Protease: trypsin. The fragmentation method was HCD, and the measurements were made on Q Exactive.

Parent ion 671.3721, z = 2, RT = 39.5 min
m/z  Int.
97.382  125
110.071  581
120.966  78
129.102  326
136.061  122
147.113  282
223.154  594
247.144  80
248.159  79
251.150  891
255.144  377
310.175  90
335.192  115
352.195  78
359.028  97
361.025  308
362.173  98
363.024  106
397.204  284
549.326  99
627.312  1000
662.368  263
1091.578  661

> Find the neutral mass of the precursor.
It comes to 1340.730 Da, via (m/z − 1.00728) × 2.

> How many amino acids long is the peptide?
Length: 12 residues.

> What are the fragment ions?
147.11: y1 +K; 248.16: y2 +T; 335.19: y3 +S; 549.33: y5 +TI; 1091.58: y10; 251.15: b2 +HL; 352.20: b3 +T; 129.10: y1-H2O; 223.15: a2; 662.37: parent-H2O 2+; 110.07: immonium H

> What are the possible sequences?
1. HLTNVLDTISTK (prob. 0.99)

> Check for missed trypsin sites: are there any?
No missed sites.

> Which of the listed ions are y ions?
y1, y2, y3, y5 and y10.

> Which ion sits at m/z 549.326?
Assignment for m/z 549.326: y5, i.e. the last 5 residues (TISTK), charge 1+.

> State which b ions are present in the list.
b2 and b3.